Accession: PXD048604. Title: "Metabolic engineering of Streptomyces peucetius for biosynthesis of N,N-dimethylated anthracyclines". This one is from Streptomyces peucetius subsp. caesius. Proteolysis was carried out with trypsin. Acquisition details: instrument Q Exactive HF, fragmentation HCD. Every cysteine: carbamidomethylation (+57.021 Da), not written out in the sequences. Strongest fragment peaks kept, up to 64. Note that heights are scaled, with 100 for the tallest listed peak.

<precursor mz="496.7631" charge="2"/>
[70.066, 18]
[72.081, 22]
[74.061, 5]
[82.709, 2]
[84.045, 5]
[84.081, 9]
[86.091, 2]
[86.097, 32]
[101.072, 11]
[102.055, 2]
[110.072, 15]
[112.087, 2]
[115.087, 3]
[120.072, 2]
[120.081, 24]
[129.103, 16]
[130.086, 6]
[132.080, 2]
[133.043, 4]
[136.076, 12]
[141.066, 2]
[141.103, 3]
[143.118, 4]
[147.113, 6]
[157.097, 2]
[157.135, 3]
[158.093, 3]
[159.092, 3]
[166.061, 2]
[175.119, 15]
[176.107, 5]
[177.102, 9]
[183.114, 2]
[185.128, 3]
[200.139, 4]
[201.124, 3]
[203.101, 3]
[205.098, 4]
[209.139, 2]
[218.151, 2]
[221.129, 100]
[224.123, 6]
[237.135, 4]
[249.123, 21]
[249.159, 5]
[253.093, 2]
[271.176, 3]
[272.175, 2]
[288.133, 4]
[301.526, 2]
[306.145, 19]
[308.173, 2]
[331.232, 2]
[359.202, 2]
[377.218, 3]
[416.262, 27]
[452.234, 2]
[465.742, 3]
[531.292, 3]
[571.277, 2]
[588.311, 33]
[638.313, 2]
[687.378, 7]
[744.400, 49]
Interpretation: TFGVGDGALR
Estimated confidence: 0.99
Formula: C43H69N13O14
Precursor mass error: +3.0 ppm
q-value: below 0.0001
Source protein: Histidine phosphatase family protein (OGH68_20990, A0ABY6II88)
Position in protein: 85-94
Measured neutral mass: 991.512 Da
Fragment assignments: 175.119 y1 | 416.262 y4 | 531.292 y5 | 588.311 y6 | 687.378 y7 | 744.400 y8 | 249.123 b2 | 306.145 b3 | 158.093 y1-NH3 | 271.176 y2-NH3 | 288.133 b3-H2O | 74.061 a1 | 221.129 a2 | 129.103 internal GV-CO | 157.097 internal GV | 157.135 internal AL-CO | 177.102 internal FG-CO | 185.128 internal AL | 205.098 internal FG | 72.081 imm(V) | 86.097 imm(L/I) | 112.087 imm(R-NH3) | 120.081 imm(F)